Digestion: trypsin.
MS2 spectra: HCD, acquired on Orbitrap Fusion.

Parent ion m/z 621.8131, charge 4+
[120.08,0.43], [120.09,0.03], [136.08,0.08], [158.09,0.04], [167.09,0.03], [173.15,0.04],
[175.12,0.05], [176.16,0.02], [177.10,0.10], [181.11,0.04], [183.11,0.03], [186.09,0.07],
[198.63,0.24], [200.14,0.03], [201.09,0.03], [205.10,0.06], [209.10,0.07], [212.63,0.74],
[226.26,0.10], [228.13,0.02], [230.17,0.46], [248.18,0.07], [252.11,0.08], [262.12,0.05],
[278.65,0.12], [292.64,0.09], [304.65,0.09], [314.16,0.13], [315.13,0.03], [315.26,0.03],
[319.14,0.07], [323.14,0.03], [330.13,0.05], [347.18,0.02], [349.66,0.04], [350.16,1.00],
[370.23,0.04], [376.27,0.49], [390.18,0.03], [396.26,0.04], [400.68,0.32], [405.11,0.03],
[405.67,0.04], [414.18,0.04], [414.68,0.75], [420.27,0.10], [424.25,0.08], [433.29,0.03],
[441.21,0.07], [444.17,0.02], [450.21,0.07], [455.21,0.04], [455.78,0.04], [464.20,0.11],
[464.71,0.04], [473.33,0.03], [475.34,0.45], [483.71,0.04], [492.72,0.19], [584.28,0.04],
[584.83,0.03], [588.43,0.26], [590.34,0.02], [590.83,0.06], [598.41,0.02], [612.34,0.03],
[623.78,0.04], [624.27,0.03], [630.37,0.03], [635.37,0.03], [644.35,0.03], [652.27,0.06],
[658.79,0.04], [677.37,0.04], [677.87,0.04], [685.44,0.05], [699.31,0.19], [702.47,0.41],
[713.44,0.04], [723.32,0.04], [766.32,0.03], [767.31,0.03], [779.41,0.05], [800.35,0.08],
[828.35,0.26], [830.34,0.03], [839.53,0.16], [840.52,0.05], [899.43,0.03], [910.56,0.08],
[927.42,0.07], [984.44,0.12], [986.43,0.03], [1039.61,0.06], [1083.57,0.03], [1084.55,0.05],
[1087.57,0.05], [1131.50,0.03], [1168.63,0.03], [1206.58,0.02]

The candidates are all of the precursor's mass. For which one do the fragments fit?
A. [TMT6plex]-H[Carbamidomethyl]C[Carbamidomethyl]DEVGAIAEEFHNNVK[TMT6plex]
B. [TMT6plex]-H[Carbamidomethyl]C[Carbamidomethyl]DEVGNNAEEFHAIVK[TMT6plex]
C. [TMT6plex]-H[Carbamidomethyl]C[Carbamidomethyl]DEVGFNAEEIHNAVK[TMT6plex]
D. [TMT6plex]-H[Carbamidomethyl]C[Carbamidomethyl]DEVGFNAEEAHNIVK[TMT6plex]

Best fit: D

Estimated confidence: 90%
Fragment annotation: 120.08 immonium F, 158.09 int. NA-28, 177.10 int. GF-28, 181.11 int. AH-28, 186.09 int. NA, 200.14 int. NI-28, 201.09 int. AE, 205.10 int. GF, 209.10 int. AH, 212.63 b1(2+), 228.13 int. NI, 230.17 intact tag, 252.11 int. HN, 262.12 int. FN, 292.64 b2(2+), 315.13 int. NAE, 319.14 int. GFN, 323.14 int. AHN, 330.13 int. AEE, 350.16 b3(2+), 376.27 y1, 396.26 a1, 405.11 int. C[Carbamidomethyl]DE, 405.67 b4-18(2+), 414.68 b4(2+), 420.27 y5(2+), 424.25 b1, 444.17 int. NAEE, 455.21 b5-18(2+), 455.78 y6(2+), 475.34 y2, 483.71 b6-18(2+), 492.72 b6(2+), 584.28 b2, 584.83 y8(2+), 588.43 y3, 658.79 b9(2+), 677.37 y10(2+), 677.87 y10(2+)+i, 685.44 y4-17, 699.31 b3, 702.47 y4, 723.32 b10(2+), 779.41 y12(2+), 800.35 a4, 828.35 b4, 839.53 y5, 910.56 y6, 927.42 b5, 984.44 b6, 1039.61 y7, 1131.50 b7